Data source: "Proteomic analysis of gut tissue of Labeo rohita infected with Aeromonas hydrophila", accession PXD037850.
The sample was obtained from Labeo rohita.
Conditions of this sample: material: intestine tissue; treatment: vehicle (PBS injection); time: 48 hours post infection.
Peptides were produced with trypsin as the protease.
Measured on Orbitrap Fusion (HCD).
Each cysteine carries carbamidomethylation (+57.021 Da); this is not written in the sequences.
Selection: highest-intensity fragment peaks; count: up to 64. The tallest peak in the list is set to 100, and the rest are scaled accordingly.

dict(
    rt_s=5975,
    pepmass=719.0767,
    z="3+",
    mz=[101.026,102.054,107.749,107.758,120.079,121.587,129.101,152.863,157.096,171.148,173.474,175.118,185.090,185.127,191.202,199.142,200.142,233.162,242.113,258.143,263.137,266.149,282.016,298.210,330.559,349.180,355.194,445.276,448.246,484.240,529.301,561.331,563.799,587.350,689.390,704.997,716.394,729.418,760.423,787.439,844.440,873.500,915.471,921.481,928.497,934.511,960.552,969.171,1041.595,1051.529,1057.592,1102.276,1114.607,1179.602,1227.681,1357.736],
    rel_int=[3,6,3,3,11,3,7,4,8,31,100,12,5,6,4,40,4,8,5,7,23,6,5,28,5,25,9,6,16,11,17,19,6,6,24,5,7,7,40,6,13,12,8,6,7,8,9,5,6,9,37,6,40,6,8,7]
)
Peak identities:
199.142 b2
760.423 y7
1114.607 y11
1057.592 y10
171.148 a2
298.210 b3
349.180 y3
689.390 y6
561.331 y5
529.301 y10²⁺
448.246 y4
873.500 y8
175.118 y1
120.079 imm(F)
355.194 internal PSVA
960.552 y9
1227.681 y12
157.096 internal PS-CO
258.143 internal SVA
928.497 b9
445.276 b4
1041.595 b10
102.054 imm(E)
185.127 internal LA
185.090 internal PS
242.113 internal GPS
Top candidate: VVVFPSVAELGPSLAQLVSSR, probability 0.99
Modifications: none | Monoisotopic mass: 2154.2049 Da | Precursor error: +1.6 ppm | Share of listed intensity explained: 60% | Bond coverage: 14 of 20 | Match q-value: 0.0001 | Neutral mass: 2154.208 Da